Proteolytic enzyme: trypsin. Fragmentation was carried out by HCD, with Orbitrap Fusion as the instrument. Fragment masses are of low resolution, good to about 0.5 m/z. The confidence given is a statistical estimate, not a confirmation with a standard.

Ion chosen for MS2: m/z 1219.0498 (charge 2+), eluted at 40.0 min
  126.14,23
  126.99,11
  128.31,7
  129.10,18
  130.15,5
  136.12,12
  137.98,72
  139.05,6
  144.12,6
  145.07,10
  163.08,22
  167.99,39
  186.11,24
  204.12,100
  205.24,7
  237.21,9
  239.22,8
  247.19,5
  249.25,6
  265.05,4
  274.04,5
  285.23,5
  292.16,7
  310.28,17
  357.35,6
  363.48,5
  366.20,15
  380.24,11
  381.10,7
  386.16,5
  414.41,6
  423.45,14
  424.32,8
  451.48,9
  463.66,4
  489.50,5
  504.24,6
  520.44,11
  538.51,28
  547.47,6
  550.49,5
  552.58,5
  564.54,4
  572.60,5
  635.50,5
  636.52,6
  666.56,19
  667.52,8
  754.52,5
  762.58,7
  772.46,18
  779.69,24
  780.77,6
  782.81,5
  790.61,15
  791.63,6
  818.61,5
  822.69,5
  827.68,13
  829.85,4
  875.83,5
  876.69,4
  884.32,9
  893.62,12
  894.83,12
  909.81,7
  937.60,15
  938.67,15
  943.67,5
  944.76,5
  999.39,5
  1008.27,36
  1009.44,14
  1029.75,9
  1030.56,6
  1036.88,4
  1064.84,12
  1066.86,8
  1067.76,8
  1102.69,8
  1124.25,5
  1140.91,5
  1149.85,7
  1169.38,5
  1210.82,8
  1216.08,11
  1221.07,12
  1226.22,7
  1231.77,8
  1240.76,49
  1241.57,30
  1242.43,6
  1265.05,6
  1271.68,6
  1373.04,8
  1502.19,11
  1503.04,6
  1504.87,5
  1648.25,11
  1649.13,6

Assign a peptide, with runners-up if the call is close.
TYDATTHFETTC(cam)DDIKDIYK (prob. 0.99)

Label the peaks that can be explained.
| m/z | ion |
|---|---|
| 136.12 | Y immonium |
| 237.21 | a2 |
| 247.19 | b2-H2O |
| 310.28 | y2 |
| 380.24 | b3 |
| 423.45 | y3 |
| 451.48 | b4 |
| 520.44 | y4-H2O |
| 538.51 | y4 |
| 635.50 | b6-H2O |
| 666.56 | y5 |
| 667.52 | y5 iso1 |
| 772.46 | b7-H2O |
| 779.69 | y6 |
| 780.77 | y6 iso1 |
| 790.61 | b7 |
| 791.63 | b7 iso1 |
| 884.32 | y14-H2O++ |
| 894.83 | y7 |
| 937.60 | b8 |
| 943.67 | y15++ |
| 1008.27 | b17++ |
| 1029.75 | y17++ |
| 1064.84 | b18++ |
| 1240.76 | a11 |

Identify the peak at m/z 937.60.
m/z 937.60 = b8; the first 8 residues (TYDATTHF), charge 1+.

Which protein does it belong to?
Rab GDP dissociation inhibitor (A0A4X1T7D4), residues 425 to 444; number of other genes with the same peptide: 9.